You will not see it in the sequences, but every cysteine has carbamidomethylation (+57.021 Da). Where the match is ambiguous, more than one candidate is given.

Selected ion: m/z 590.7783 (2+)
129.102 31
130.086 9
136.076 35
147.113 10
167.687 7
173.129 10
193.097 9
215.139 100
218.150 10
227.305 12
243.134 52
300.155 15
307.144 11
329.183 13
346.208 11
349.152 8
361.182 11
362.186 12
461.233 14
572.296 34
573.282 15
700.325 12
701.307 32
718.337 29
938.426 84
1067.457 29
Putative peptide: LEGYQEDQAK
Match probability: 99%
Mods: none; Molecular formula: C50H77N13O20; Protein match: Protein YdgA (ydgA, P77804); Residues: 423-432; Organism: Escherichia coli; Observed mass: 1179.542 Da
Marked peaks: 129.102 = y1-H2O | 130.086 = y1-NH3 | 136.076 = immonium Y | 147.113 = y1 | 215.139 = a2 | 218.150 = y2 | 243.134 = b2 | 300.155 = b3 | 329.183 = y3-NH3 | 346.208 = y3 | 349.152 = int(GYQ) | 461.233 = y4 | 700.325 = y6-H2O | 701.307 = y6-NH3 | 718.337 = y6 | 938.426 = y8 | 1067.457 = y9

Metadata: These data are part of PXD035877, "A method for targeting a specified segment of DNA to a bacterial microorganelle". Species of origin: Escherichia coli. Conditions of this sample: strain: JW0336 (Keio collection, lacI deletion); material: affinity-purified Pdu microcompartments; treatment: L-arabinose induction; dose: 0.4% L-arabinose; time: 1 h induction; medium: M9 minimal medium with 0.2% glucose; extract: SDS-PAGE gel band tryptic digest; method: nanoLC C18, solariX XR FT-ICR, HCD MS/MS. Proteolytic enzyme: trypsin. Fragmentation = HCD.